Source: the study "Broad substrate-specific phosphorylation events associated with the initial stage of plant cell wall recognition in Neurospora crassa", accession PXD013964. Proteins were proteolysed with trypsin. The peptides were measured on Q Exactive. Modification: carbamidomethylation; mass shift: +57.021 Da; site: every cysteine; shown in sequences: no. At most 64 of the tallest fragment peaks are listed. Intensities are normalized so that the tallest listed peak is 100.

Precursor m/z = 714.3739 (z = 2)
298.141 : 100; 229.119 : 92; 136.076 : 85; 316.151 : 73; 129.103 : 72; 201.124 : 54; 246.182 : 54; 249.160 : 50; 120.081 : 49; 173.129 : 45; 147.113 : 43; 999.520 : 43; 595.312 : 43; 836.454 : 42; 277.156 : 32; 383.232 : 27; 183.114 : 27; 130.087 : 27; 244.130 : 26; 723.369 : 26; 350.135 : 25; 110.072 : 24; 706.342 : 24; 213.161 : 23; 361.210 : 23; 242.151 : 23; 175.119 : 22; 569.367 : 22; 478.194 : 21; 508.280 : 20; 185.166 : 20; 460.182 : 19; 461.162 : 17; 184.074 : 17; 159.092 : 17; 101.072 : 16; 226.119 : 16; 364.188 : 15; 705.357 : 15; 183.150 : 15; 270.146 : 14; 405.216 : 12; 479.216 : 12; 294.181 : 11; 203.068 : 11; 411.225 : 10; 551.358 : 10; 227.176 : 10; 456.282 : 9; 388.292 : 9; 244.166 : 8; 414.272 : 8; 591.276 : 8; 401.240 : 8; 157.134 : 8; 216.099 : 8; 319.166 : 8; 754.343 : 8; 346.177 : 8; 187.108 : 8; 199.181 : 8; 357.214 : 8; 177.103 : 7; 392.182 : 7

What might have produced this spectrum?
{"LDSLYIQSFDVK": "99%"}

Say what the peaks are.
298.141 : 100 b3-H2O; 229.119 : 92 b2; 136.076 : 85 imm. Y; 316.151 : 73 b3; 129.103 : 72 y1-H2O; 201.124 : 54 a2; 246.182 : 54 y2; 249.160 : 50 int LY-CO; 120.081 : 49 imm. F; 173.129 : 45 ?; 147.113 : 43 y1; 999.520 : 43 y8; 595.312 : 43 y5; 836.454 : 42 y7; 277.156 : 32 int LY; 383.232 : 27 ?; 183.114 : 27 ?; 130.087 : 27 y1-NH3; 244.130 : 26 ?; 723.369 : 26 y6; 350.135 : 25 int SFD; 110.072 : 24 ?; 706.342 : 24 y6-NH3; 213.161 : 23 ?; 361.210 : 23 y3; 242.151 : 23 int IQ; 175.119 : 22 ?; 569.367 : 22 ?; 478.194 : 21 int QSFD; 508.280 : 20 y4; 185.166 : 20 ?; 460.182 : 19 ?; 461.162 : 17 ?; 184.074 : 17 ?; 159.092 : 17 ?; 101.072 : 16 imm. Q; 226.119 : 16 ?; 364.188 : 15 int SLY; 705.357 : 15 ?; 183.150 : 15 ?; 270.146 : 14 ?; 405.216 : 12 int YIQ; 479.216 : 12 int DSLY; 294.181 : 11 ?; 203.068 : 11 int DS; 411.225 : 10 b4-H2O; 551.358 : 10 ?; 227.176 : 10 ?; 456.282 : 9 ?; 388.292 : 9 ?; 244.166 : 8 ?; 414.272 : 8 ?; 591.276 : 8 ?; 401.240 : 8 ?; 157.134 : 8 ?; 216.099 : 8 int QS; 319.166 : 8 ?; 754.343 : 8 ?; 346.177 : 8 int SLY-H2O; 187.108 : 8 ?; 199.181 : 8 ?; 357.214 : 8 ?; 177.103 : 7 ?; 392.182 : 7 ?